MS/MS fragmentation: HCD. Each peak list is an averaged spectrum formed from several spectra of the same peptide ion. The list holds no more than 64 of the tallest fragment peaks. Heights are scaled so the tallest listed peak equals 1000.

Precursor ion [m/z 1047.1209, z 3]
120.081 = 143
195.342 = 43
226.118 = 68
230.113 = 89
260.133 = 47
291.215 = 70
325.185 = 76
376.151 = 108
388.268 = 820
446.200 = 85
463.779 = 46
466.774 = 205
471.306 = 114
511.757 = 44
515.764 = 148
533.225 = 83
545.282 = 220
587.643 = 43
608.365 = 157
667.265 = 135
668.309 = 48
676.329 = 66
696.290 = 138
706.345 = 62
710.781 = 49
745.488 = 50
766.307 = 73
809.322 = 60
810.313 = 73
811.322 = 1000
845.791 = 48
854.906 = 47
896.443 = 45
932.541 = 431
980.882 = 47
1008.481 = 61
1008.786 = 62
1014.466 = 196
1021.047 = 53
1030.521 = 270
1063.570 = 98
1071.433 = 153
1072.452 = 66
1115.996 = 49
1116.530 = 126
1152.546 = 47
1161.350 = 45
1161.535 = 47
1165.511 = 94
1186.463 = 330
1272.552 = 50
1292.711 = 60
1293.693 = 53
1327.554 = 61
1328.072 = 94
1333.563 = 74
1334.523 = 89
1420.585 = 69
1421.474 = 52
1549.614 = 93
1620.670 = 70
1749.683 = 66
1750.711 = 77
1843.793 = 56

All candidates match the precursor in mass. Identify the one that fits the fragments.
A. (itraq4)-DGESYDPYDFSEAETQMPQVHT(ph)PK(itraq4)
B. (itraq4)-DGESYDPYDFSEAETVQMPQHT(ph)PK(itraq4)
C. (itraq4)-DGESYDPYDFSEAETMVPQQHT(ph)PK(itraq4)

A; (itraq4)-DGESYDPYDFSEAETQMPQVHT(ph)PK(itraq4). Looking at matched b and y ions, we get 18 for A, 16 for B and 16 for C.

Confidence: 0.99
Explained peaks: b6 811.322; y2 388.268; y7-H3PO4 932.541; b9 1186.463; y7 1030.521; y7-H3PO4^2+ 466.774; parent-H3PO4^3+ 1014.466; y4-H3PO4 608.365; b8 1071.433; y7^2+ 515.764; F immonium 120.081; b5 696.290; y3-H3PO4 471.306; internal-YDP 376.151; y8-H3PO4 1063.570; b22-H3PO4^2+ isotope 1328.072; b12 1549.614; internal-TQ 230.113; b3 446.200; b4 533.225; b14 isotope 1750.711; internal-PQV 325.185; b10 1333.563; y1 291.215; b13 1620.670; b11 1420.585; internal-PQ 226.118; b14 1749.683; b8 isotope 1072.452; y4 706.345; b22-H3PO4^2+ 1327.554; y10-H3PO4 1292.711; y10-H3PO4 isotope 1293.693; y9-NH3 1272.552; y18-H3PO4^2+ 1115.996; a5 668.309; y14-H3PO4^2+ 854.906; b1 260.133; y8 1161.535